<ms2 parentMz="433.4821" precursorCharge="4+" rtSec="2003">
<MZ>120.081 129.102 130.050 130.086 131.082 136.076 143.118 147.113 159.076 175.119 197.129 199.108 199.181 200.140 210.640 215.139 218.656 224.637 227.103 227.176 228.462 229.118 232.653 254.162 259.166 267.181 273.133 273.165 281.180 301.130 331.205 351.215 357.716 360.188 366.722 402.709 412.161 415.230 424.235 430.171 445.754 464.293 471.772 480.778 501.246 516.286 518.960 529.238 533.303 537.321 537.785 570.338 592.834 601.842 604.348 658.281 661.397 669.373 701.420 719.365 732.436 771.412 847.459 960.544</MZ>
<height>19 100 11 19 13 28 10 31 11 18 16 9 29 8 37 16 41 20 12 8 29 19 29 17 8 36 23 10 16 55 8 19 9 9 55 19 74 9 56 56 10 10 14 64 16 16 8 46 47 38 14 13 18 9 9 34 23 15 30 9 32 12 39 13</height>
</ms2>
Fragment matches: y1-H2O = 129.102, y1-NH3 = 130.086, Imm-Y = 136.076, y1 = 147.113, internal IL-CO = 199.181, internal AK = 200.140, internal IL = 227.176, internal EV = 229.118, a2 = 273.133, b2 = 301.130, y5^2+ = 331.205, y6-H2O^2+ = 357.716, y6^2+ = 366.722, b3-H2O = 412.161, y3-NH3 = 415.230, y7^2+ = 424.235, b3 = 430.171, y8-H2O^2+ = 471.772, y8^2+ = 480.778, a4 = 501.246, y4-NH3 = 516.286, b4 = 529.238, y4 = 533.303, y9^2+ = 537.321, y10-H2O^2+ = 592.834, y10^2+ = 601.842, b5 = 658.281, y5 = 661.397, y6 = 732.436, y7 = 847.459, y8 = 960.544
Proposed peptide: HYEVEILDAKTREK
Certainty: 0.99
Competing matches: -
PTMs: none | Elemental formula: C76H123N21O25 | Theoretical neutral mass: 1729.8999 Da | Precursor error: -0.3 ppm | Share of listed intensity explained: 64% | Backbone bonds with an ion: 10 of 13 | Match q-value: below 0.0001 | Species: Homo sapiens | Measured neutral mass: 1729.899 Da | Order not shown by the fragments: H1-Y2, T11-E13

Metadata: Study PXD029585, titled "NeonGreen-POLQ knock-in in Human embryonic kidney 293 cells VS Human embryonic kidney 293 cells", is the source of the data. Sampled organism(s): Homo sapiens. Recorded for this sample: strain: HEK-293T; material: nuclear extract; extract: mNeonGreen-Trap immunoprecipitation. Digested with trypsin. The peptide ions were fragmented by HCD; the mass spectrometer was Orbitrap Exploris 480.